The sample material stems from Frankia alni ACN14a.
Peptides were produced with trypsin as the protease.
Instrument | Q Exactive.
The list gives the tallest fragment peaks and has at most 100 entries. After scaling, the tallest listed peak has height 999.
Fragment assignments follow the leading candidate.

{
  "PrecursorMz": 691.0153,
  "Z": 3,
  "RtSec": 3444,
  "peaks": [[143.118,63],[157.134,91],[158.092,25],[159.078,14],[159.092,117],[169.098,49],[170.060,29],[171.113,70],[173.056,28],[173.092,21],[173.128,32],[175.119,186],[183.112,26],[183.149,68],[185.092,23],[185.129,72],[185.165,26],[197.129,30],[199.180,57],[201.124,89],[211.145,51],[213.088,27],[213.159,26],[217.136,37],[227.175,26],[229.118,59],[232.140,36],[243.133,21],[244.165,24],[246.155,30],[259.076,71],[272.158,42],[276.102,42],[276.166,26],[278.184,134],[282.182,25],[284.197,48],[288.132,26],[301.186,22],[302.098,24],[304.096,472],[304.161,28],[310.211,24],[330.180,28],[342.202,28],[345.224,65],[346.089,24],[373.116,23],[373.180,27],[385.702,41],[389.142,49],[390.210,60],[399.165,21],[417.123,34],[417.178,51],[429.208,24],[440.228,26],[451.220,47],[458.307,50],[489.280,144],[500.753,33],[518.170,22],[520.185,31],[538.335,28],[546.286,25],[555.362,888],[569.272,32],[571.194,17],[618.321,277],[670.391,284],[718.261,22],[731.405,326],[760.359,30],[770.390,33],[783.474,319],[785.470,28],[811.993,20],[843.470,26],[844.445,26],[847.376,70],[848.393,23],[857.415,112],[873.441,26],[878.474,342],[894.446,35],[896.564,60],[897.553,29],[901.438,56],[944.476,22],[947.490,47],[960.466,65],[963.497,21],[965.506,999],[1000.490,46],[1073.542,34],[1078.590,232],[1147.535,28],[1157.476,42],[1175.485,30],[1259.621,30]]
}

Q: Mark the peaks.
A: 175.119 (y1), 246.155 (y2), 345.224 (y3), 458.307 (y4), 555.362 (y5), 278.184 (y5++), 670.391 (y6), 783.474 (y7), 896.564 (y8), 171.113 (b2), 272.158 (b3), 1175.485 (b11), 158.092 (y1-NH3), 538.335 (y5-NH3), 440.228 (b4-H2O), 569.272 (b5-H2O), 1157.476 (b11-H2O), 143.118 (a2), 244.165 (a3), 284.197 (int(IVA)), 302.098 (int(ADD)), 310.211 (int(PIV)), 342.202 (int(IID)), 346.089 (int(DDD)), 417.123 (int(ADDD)), 159.092 (immonium W)

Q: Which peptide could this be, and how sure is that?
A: GLTWETADDDAIIDPIVAR [99%]
Probable second peptide in the scan: DGMISFLEVNTR (2+), giving 173.056 (b2), 276.166 (y2), 304.096 (b3), 390.210 (y3), 417.178 (b4), 489.280 (y4), 618.321 (y5), 731.405 (y6), 878.474 (y7), 965.506 (y8), 1078.590 (y9)